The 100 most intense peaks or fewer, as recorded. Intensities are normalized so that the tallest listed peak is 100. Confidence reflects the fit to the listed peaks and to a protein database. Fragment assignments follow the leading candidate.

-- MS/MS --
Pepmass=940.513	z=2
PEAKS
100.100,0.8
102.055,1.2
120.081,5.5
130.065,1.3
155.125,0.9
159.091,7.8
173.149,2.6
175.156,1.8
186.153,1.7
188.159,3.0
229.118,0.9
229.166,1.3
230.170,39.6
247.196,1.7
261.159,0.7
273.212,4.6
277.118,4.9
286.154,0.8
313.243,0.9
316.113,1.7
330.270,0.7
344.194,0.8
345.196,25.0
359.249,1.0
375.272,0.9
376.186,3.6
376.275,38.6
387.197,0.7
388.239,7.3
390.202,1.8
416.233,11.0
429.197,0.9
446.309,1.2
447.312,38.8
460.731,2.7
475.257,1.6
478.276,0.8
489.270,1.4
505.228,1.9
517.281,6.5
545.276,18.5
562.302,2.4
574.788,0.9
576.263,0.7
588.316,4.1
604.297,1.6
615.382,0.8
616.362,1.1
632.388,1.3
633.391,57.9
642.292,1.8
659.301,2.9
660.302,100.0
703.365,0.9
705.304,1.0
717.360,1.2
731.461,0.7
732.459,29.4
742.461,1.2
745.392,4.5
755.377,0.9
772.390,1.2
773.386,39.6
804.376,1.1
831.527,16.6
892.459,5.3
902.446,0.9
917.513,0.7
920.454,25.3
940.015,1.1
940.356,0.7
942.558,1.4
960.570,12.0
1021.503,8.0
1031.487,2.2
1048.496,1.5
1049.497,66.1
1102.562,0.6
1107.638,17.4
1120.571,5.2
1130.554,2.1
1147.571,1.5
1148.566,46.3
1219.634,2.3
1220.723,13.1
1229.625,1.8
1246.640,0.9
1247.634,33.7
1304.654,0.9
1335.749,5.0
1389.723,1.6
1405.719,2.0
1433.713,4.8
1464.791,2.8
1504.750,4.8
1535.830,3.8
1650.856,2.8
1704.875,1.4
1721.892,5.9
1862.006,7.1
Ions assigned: y1 +K(+229.16) at 376.275; y2 +A at 447.312; y3 +W at 633.391; y4 +V at 732.459; y5 +V at 831.527; y6 +E at 960.570; y7 +F at 1107.638; y8 +I at 1220.723; y9 +D at 1335.749; y10 +E at 1464.791; y11 +A at 1535.830; b1 +(+229.16)-D at 345.196; b2 +A at 416.233; b3 +E at 545.276; b4 +D at 660.302; b5 +I at 773.386; b6 +F at 920.454; b7 +E at 1049.497; b8 +V at 1148.566; b9 +V at 1247.634; b10 +W at 1433.713; b11 +A at 1504.750; y1-NH3 at 359.249; y3-H2O at 615.382; y3-NH3 at 616.362; y6-H2O at 942.558; b4-H2O at 642.292; b5-H2O at 755.377; b6-H2O at 902.446; b7-H2O at 1031.487; b8-H2O at 1130.554; b9-H2O at 1229.625; a2 at 388.239; a3 at 517.281; a5 at 745.392; a6 at 892.459; a7 at 1021.503; a8 at 1120.571; a9 at 1219.634; a10 at 1405.719; int. DI at 229.118; int. IF at 261.159; int. FE at 277.118; int. VW at 286.154; int. AED at 316.113; int. DIF at 376.186; int. IFE at 390.202; int. AEDI at 429.197; int. FEVV at 475.257; int. IFEV at 489.270; int. EDIF at 505.228; imm(E) at 102.055; imm(F) at 120.081; imm(W) at 159.091; tag ion at 230.170
Peptide matches:
- (+229.16)-DAEDIFEVVWAK(+229.16) | confident, 99%
Mods: a TMT 6/10/11-plex tag on the N-terminus and a TMT 6/10/11-plex tag on K12 | Monoisotopic mass: 1879.0133 Da | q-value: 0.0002 | Source protein: Protein translocase subunit SecA 1 (secA1, Q99VM2) | Position in protein: 684-695 | Order not shown by the fragments: none

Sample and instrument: The sample comes from Staphylococcus aureus. Two-dimensional thermal proteome profiling (temperature and ticagrelor concentration) was used to find proteins whose stability or abundance changes when Staphylococcus aureus lysate or live cells are exposed to the antiplatelet drug ticagrelor. This was part of a study of drug combinations in Gram-positive bacteria, where ticagrelor synergised with cationic antibiotics. Conditions of this sample: tmt mix: ticagrelor doses and temperatures (2D thermal proteome profiling). Digested with trypsin. Source instrument: Q Exactive.